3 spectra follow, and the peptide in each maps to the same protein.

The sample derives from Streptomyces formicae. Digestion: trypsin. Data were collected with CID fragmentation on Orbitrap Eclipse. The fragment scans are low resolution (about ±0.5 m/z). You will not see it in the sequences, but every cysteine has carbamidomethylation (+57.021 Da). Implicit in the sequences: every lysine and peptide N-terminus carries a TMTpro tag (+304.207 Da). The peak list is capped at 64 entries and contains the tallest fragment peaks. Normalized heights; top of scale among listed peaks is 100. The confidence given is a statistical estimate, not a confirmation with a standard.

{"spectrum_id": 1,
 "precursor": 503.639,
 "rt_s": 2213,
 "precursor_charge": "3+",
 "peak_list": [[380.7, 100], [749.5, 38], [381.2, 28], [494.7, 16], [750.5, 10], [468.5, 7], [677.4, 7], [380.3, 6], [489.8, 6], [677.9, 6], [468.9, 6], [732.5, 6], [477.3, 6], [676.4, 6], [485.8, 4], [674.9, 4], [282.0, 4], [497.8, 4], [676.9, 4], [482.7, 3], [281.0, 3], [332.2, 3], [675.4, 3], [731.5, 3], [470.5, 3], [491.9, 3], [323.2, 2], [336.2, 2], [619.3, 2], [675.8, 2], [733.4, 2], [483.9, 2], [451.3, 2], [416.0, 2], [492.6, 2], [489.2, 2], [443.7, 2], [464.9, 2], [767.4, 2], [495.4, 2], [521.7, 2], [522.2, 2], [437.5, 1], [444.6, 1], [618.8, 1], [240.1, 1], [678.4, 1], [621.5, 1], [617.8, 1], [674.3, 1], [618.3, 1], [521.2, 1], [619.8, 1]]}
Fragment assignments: 451.3 = y1 +K, 749.5 = y4 +QVA, 380.7 = b4(2+), 494.7 = b6(2+) +QV, 750.5 = y4 isotope
Proposed peptide: SRPDQVAK (prob. 0.95)

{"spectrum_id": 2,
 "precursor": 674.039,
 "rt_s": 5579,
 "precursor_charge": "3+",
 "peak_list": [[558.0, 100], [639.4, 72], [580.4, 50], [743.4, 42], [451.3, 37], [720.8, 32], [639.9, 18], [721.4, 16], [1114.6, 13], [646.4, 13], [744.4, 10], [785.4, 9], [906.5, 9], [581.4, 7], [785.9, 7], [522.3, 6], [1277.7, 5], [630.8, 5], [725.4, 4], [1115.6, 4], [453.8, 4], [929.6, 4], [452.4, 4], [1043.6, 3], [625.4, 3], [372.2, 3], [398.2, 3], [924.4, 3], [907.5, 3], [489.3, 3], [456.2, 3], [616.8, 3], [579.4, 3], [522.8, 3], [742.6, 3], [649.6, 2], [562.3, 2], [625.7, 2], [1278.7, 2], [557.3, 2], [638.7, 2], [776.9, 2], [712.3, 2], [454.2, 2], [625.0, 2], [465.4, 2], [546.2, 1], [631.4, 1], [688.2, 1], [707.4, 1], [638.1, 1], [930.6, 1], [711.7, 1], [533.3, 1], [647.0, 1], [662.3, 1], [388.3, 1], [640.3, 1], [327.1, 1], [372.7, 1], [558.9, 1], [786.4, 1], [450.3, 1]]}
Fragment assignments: 451.3 = y1 +K, 580.4 = y2 +E, 743.4 = y3 +Y, 906.5 = y4 +Y, 453.8 = y4(2+), 489.3 = y5(2+) +A, 646.4 = b3 +LDL, 929.6 = b5 +PW, 1043.6 = b6 +N, 522.3 = b6(2+), 1114.6 = b7 +A, 558.0 = b7(2+), 720.8 = b9(2+) +YY, 785.4 = b10(2+) +E, 562.3 = y2-H2O, 639.4 = y7(2+) or b8(2+), 452.4 = y1 isotope, 581.4 = y2 isotope, 907.5 = y4 isotope, 930.6 = b5 isotope, 1115.6 = b7 isotope
Proposed peptide: LDLPWNAYYEK (prob. 0.99)

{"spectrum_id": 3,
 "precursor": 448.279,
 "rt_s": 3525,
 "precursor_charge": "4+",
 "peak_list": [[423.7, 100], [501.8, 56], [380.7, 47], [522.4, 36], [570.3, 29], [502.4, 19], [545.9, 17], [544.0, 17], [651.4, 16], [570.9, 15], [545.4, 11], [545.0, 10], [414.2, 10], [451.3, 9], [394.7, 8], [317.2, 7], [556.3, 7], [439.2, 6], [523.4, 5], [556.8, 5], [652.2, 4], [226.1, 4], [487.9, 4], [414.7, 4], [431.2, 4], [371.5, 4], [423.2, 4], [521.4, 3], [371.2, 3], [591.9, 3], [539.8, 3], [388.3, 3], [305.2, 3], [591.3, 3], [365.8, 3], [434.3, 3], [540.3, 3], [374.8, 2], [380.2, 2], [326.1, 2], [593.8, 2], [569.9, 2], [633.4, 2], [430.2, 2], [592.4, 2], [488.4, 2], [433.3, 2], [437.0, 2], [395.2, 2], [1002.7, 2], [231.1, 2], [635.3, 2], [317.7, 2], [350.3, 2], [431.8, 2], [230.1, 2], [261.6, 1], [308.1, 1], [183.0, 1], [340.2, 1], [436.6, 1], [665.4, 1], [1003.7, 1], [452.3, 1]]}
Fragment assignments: 451.3 = y1 +K, 226.1 = y1(2+), 522.4 = y2 +A, 651.4 = y3 +E, 556.3 = y7(2+), 591.9 = y8(2+) +A, 501.8 = b6(2+), 570.3 = b7(2+) +H, 380.7 = b7(3+), 423.7 = b8(3+) +E, 434.3 = y1-NH3, 633.4 = y3-H2O, 591.3 = b2-NH3, 452.3 = y1 isotope, 523.4 = y2 isotope, 652.2 = y3 isotope
Proposed peptide: RFAPLLHEAK (prob. 0.99)

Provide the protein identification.
Myo-inositol 2-dehydrogenase (KY5_0161c, A0A291Q0G0).

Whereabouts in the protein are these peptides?
SRPDQVAK (59-66), LDLPWNAYYEK (275-285), RFAPLLHEAK (532-541).

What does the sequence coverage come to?
29 of 728 residues covered (4%).